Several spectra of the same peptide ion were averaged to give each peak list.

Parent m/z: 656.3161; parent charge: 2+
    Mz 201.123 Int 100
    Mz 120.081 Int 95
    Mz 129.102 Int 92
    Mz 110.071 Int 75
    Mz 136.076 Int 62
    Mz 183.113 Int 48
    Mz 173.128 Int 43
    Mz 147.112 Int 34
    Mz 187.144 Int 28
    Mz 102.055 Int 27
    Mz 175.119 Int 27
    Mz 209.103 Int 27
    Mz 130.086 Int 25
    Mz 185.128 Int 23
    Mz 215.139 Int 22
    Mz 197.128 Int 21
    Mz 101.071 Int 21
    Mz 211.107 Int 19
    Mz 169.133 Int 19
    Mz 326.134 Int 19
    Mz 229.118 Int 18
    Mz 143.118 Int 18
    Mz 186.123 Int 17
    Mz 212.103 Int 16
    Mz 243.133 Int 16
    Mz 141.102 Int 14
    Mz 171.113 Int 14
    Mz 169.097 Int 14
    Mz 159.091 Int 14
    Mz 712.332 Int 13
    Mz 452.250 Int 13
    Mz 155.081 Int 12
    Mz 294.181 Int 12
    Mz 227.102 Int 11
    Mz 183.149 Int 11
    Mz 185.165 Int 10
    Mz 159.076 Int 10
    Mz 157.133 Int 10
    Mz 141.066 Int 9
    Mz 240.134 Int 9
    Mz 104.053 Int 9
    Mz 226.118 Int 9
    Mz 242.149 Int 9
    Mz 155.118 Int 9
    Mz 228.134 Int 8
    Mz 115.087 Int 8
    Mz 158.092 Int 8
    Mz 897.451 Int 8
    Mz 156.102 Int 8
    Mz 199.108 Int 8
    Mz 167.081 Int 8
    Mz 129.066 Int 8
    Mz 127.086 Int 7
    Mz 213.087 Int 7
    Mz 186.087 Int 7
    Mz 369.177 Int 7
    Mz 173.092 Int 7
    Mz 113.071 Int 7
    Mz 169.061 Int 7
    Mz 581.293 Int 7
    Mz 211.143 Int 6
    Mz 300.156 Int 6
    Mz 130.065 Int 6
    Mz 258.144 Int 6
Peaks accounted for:
147.112	y(1) +K
294.181	y(2) +F
452.250	y(4) +GT
581.293	y(5) +E
712.332	y(6) +M
897.451	y(8) +GK
229.118	b(2) +EV
129.102	y(1)-H2O
130.086	y(1)-NH3
211.107	b(2)-H2O
326.134	b(3)-H2O
102.055	a(1)
201.123	a(2)
104.053	M immonium
120.081	F immonium
Rank 1: EVDAGKMEGTFK (very high)
Theoretical neutral mass: 1310.6177 Da
Taxon: Escherichia coli
Residues the ladder does not order: E1-V2, D3-A4, G5-K6, G9-T10

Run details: The sample comes from Escherichia coli. Fragmentation used: HCD.